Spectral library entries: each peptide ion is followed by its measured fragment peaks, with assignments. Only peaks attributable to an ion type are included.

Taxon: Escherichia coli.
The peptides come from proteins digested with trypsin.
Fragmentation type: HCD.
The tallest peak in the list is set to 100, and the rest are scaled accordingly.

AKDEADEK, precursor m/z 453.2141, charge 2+
183.113 18.97 b2-NH3
200.140 39.37 b2
258.146 36.91 y2-H2O
276.156 20.69 y2
373.172 100.00 y3-H2O
417.692 25.64 y7 2+
444.211 77.14 b4
462.222 34.61 y4
630.274 18.88 b6
706.288 99.05 y6
Confidence: 95%